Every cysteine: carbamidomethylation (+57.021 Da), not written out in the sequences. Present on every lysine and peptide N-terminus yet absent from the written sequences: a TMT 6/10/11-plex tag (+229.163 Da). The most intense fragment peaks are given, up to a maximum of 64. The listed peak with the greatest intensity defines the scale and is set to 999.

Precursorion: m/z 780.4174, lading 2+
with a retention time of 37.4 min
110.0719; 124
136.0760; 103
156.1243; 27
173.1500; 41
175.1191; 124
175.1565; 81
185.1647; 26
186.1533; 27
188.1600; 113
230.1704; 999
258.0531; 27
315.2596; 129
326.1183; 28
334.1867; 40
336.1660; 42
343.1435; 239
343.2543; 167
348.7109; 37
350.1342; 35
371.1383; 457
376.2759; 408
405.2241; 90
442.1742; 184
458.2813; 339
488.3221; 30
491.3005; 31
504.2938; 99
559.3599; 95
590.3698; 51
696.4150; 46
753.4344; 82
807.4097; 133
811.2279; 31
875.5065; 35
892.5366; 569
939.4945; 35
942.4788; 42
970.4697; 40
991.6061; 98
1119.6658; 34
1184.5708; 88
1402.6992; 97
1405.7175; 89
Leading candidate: LDYGEYVDK
Probability: 0.99
Could also be: nothing close
Modifications: only the fixed ones; Chemical formula: C66[13C]8H112N12[15N]2O22; Precursor mass error: -5.3 ppm; Backbone bonds with an ion: 7 of 8; Precursor neutral mass: 1558.820 Da; Residues the ladder does not order: G4-E5
Fragment matches: 376.2759 [y1+], 491.3005 [y2+], 590.3698 [y3+], 753.4344 [y4+], 939.4945 [y6+], 343.2543 [b1+], 458.2813 [b2+], 807.4097 [b5+], 970.4697 [b6+], 1184.5708 [b8+], 315.2596 [a1+], 942.4788 [a6+], 350.1342 [internal YGE], 136.0760 [immonium Y], 230.1704 [intact tag]

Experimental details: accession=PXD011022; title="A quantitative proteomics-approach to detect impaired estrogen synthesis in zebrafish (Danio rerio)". Organism of origin: Danio rerio. Sample details: material: testis; time: 21 days exposure. Protease: trypsin. Which instrument? Q Exactive.